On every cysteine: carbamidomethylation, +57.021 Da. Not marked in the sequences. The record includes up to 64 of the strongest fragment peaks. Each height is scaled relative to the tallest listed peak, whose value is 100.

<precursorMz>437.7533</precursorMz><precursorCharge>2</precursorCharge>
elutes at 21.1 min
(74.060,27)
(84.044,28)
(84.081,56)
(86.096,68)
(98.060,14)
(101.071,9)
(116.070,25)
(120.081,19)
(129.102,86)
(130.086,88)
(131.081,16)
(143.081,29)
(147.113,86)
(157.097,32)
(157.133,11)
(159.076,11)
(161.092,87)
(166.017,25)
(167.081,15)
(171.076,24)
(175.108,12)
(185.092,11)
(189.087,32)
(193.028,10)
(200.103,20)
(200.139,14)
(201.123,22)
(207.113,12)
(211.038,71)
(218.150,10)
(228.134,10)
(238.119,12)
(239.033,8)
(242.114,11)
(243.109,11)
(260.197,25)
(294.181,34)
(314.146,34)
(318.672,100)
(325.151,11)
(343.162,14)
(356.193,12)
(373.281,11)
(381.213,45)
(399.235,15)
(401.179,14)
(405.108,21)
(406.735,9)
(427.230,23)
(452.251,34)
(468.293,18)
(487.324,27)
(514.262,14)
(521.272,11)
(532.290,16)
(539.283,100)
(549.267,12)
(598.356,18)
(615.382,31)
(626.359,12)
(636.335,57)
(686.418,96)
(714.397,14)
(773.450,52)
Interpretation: TSAQNILK (0.99)
PTMs: none; Precursor error: +0.1 ppm; Share of listed intensity explained: 50%; Backbone bonds with an ion: 7 of 7; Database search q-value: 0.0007; Protein: Tetrapyrrole-binding protein (KIW84_075813, A0A9D4ZYK1); Location: 244-251; Organism: Pisum sativum; Order not fixed by the main ion series: none
Interpreted peaks:
(74.060,27) a1+
(84.044,28) immonium Q-NH3
(84.081,56) immonium K-NH3
(86.096,68) immonium L/I
(98.060,14) unknown
(101.071,9) immonium Q
(116.070,25) unknown
(120.081,19) unknown
(129.102,86) y1-H2O+
(130.086,88) y1-NH3+
(131.081,16) unknown
(143.081,29) unknown
(147.113,86) y1+
(157.097,32) unknown
(157.133,11) unknown
(159.076,11) unknown
(161.092,87) a2+
(166.017,25) unknown
(167.081,15) unknown
(171.076,24) b2-H2O+
(175.108,12) unknown
(185.092,11) unknown
(189.087,32) b2+
(193.028,10) unknown
(200.103,20) unknown
(200.139,14) unknown
(201.123,22) unknown
(207.113,12) unknown
(211.038,71) unknown
(218.150,10) unknown
(228.134,10) unknown
(238.119,12) unknown
(239.033,8) unknown
(242.114,11) b3-H2O+
(243.109,11) unknown
(260.197,25) y2+
(294.181,34) unknown
(314.146,34) int(AQN)
(318.672,100) unknown
(325.151,11) unknown
(343.162,14) unknown
(356.193,12) int(QNI)
(373.281,11) y3+
(381.213,45) unknown
(399.235,15) unknown
(401.179,14) int(SAQN)
(405.108,21) unknown
(406.735,9) unknown
(427.230,23) int(AQNI)
(452.251,34) unknown
(468.293,18) unknown
(487.324,27) y4+
(514.262,14) unknown
(521.272,11) unknown
(532.290,16) unknown
(539.283,100) unknown
(549.267,12) unknown
(598.356,18) y5-NH3+
(615.382,31) y5+
(626.359,12) unknown
(636.335,57) unknown
(686.418,96) y6+
(714.397,14) unknown
(773.450,52) y7+

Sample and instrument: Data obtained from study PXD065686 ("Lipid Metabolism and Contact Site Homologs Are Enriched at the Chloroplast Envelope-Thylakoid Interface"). Species: Lathyrus oleraceus. Pea chloroplasts were lysed, and membranes were separated on discontinuous then continuous sucrose gradients. Fractions were TCA-precipitated, gel-loaded and digested in-gel with trypsin. Peptides were run by nano-LC-MS/MS on a CSH C18 column with an Orbitrap Eclipse and searched with Mascot. Recorded for this sample: material: chloroplast membrane fraction; extract: sucrose gradient membrane fraction, in-gel tryptic digest. Protein digestion was performed with trypsin. What were the spectra measured on? Orbitrap Eclipse.